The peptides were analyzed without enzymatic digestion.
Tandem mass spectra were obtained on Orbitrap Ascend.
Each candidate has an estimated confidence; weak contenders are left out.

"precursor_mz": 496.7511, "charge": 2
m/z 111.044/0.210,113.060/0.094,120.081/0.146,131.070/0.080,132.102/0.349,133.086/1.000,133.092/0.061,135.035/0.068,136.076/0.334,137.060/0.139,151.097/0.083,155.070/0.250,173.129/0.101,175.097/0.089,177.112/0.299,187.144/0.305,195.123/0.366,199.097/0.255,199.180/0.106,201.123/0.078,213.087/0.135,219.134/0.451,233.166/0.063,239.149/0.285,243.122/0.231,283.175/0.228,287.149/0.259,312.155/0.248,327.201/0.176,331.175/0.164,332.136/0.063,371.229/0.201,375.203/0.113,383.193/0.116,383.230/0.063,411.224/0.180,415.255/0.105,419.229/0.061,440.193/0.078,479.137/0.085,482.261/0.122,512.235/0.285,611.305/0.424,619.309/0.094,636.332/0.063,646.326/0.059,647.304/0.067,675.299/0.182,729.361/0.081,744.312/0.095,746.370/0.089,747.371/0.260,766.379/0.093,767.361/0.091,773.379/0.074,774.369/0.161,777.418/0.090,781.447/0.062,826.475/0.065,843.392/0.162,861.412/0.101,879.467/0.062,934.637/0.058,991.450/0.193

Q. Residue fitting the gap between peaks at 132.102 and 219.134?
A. Subtraction gives 87.032, which matches the residue mass of serine (S) (87.032).

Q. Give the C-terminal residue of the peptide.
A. Leucine or isoleucine, i.e. L/I.

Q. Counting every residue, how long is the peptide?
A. It contains 9 residues.

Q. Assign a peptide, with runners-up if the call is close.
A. VPDVAEYSL
How sure: 99%

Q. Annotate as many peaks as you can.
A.
mz,ion
132.10,y(1)
136.08,imm(Y)
201.12,y(2)-H2O
219.13,y(2)
312.16,b(3)
383.19,internal-PDVA
383.23,a(4)
411.22,b(4)
482.26,b(5)
512.24,internal-PDVAE
611.31,b(6)
675.30,internal-PDVAEY
746.37,a(7)
774.37,b(7)
843.39,b(8)-H2O

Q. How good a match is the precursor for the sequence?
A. The error is +1.4 ppm, given a calculated m/z of 496.7504.